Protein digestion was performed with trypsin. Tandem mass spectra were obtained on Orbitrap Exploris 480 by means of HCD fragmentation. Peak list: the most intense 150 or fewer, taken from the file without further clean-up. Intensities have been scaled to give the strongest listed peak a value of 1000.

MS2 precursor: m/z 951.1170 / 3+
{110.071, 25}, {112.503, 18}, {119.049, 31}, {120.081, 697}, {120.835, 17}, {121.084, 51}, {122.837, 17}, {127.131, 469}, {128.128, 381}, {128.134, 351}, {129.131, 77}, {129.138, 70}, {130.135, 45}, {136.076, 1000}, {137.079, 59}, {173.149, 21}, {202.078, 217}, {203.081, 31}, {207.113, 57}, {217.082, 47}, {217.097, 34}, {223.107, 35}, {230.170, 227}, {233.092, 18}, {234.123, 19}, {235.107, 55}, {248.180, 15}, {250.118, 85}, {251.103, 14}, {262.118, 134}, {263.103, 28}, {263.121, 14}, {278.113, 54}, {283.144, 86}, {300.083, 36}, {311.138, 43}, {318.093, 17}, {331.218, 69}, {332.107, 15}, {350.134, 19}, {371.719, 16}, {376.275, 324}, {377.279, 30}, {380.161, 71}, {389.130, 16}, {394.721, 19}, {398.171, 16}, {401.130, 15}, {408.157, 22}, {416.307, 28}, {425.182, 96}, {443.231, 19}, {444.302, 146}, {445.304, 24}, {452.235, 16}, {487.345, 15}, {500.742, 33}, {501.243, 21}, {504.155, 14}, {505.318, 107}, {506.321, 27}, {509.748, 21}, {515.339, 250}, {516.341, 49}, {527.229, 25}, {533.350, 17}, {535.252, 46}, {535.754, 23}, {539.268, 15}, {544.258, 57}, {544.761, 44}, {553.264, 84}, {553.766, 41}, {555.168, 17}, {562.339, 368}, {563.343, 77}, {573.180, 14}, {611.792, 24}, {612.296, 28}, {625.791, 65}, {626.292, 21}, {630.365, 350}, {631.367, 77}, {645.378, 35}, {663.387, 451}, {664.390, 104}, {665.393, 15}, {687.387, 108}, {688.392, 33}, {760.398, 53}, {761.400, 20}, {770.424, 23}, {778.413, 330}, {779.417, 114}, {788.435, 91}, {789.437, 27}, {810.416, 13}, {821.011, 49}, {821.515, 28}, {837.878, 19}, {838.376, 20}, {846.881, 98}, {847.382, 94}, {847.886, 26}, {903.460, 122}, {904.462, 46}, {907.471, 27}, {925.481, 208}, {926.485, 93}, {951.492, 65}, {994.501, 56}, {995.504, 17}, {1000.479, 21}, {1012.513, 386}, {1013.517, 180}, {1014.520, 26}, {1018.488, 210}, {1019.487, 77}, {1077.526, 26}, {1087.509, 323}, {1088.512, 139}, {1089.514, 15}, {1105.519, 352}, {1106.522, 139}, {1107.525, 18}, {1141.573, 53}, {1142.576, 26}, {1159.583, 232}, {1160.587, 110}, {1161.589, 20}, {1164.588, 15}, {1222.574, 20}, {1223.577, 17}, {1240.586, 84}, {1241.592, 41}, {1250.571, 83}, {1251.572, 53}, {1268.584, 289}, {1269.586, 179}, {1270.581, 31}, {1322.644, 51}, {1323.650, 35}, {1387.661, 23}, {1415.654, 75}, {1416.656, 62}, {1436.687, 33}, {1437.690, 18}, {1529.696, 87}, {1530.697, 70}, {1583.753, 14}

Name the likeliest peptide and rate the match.
[TMT6plex]-TIAN[Deamidated]GTDDSYFNYFSFDTGEK[TMT6plex] (prob. 99%)

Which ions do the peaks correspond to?
  120.081 Imm-F
  121.084 Imm-F M+1
  127.131 tag reporter
  128.128 tag reporter
  128.134 tag reporter
  129.131 tag reporter
  129.138 tag reporter
  130.135 tag reporter
  136.076 Imm-Y
  137.079 Imm-Y M+1
  207.113 int(FS-CO)
  217.082 int(TD)
  217.097 int(FS-H2O)
  223.107 int(SY-CO)
  230.170 intact tag
  233.092 int(SY-H2O)
  234.123 int(FN-CO)
  235.107 int(FS)
  250.118 int(NY-CO)
  251.103 int(SY)
  262.118 int(FN)
  263.103 int(FD)
  263.121 int(FN) M+1
  278.113 int(NY)
  283.144 int(YF-CO)
  300.083 int(DDS-H2O)
  311.138 int(YF)
  318.093 int(DDS)
  331.218 b1
  332.107 int(TDD)
  350.134 int(SFD)
  376.275 y1
  377.279 y1 M+1
  380.161 int(SYF-H2O)
  389.130 int(N[Deamidated]GTD)
  398.171 int(SYF)
  416.307 a2
  425.182 int(YFN)
  444.302 b2
  445.304 b2 M+1
  487.345 a3
  505.318 y2
  506.321 y2 M+1
  515.339 b3
  516.341 b3 M+1
  562.339 y3
  563.343 y3 M+1
  630.365 b4
  631.367 b4 M+1
  645.378 y4-H2O
  663.387 y4
  664.390 y4 M+1
  665.393 y4 M+2
  687.387 b5
  688.392 b5 M+1
  760.398 y5-H2O
  761.400 y5-H2O M+1
  770.424 b6-H2O
  778.413 y5
  779.417 y5 M+1
  788.435 b6
  789.437 b6 M+1
  903.460 b7
  904.462 b7 M+1
  907.471 y6-H2O
  925.481 y6
  926.485 y6 M+1
  994.501 y7-H2O
  995.504 y7-H2O M+1
  1000.479 b8-H2O
  1012.513 y7
  1013.517 y7 M+1
  1014.520 y7 M+2
  1018.488 b8
  1019.487 b8 M+1
  1077.526 a9
  1087.509 b9-H2O
  1088.512 b9-H2O M+1
  1089.514 b9-H2O M+2
  1105.519 b9
  1106.522 b9 M+1
  1107.525 b9 M+2
  1141.573 y8-H2O
  1142.576 y8-H2O M+1
  1159.583 y8
  1160.587 y8 M+1
  1161.589 y8 M+2
  1240.586 a10
  1241.592 a10 M+1
  1250.571 b10-H2O
  1251.572 b10-H2O M+1
  1268.584 b10
  1269.586 b10 M+1
  1270.581 b10 M+2
  1322.644 y9
  1323.650 y9 M+1
  1387.661 a11
  1415.654 b11
  1416.656 b11 M+1
  1436.687 y10
  1437.690 y10 M+1
  1529.696 b12
  1530.697 b12 M+1
  1583.753 y11